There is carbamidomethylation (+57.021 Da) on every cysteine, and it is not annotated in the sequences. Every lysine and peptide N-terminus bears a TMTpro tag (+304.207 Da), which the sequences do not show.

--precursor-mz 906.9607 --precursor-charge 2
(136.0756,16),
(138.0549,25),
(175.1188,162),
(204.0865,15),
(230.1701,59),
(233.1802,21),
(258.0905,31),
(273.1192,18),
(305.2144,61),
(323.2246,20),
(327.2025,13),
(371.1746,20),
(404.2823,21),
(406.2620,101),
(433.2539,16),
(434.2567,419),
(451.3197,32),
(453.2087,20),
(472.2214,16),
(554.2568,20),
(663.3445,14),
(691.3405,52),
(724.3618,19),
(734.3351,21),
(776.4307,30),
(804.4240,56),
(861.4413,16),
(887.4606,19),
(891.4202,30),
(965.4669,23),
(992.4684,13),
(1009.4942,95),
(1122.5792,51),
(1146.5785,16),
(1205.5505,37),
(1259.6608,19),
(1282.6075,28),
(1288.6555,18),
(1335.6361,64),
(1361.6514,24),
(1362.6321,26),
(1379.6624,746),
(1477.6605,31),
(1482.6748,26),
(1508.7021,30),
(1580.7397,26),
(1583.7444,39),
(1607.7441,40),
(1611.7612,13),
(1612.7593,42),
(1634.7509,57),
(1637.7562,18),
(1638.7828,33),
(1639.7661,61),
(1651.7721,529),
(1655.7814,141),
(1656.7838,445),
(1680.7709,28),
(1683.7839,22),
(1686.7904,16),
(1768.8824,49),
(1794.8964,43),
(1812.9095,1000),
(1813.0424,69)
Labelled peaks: y1 +R 175.1188 | y3 +YD 453.2087 | y4 +T 554.2568 | y6 +GI 724.3618 | y9 +TPS 1009.4942 | y10 +I 1122.5792 | y11 +C 1282.6075 | y12 +P 1379.6624 | b1 +E 434.2567 | b3 +PC 691.3405 | b4 +I 804.4240 | b8 1146.5785 | b9 +I 1259.6608 | y2-NH3 273.1192 | y8-NH3 891.4202 | y9-NH3 992.4684 | y12-H2O 1361.6514 | y12-NH3 1362.6321 | b5-H2O 887.4606 | a1 406.2620 | a3 663.3445 | a4 776.4307 | parent 1812.9095 | internal PCI 371.1746 | internal PCIT 472.2214 | imm Y 136.0756 | intact tag 305.2144
Best candidate: EPCITPSGITYDR
Reliability: 99%
Modified residues: only the fixed ones; Calculated mass: 1811.9048 Da; Error: +1.1 ppm; Cleavages seen: 9 of 12; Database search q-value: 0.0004; From protein: E3 ubiquitin-protein ligase CHIP (Stub1, A6HD62); Species: Rattus norvegicus; Residues the ladder does not order: T5-S7, Y11-D12

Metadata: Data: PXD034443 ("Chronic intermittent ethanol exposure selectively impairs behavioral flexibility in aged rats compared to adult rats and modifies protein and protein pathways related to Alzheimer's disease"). The sample was sourced from Rattus norvegicus. Conditions of this sample: material: hippocampus; time: young adult (8 weeks old at start); tmt mix: ethanol gavage and water gavage rats; fraction: 18. Proteolysis: trypsin. For these measurements the instrument was Q Exactive HF.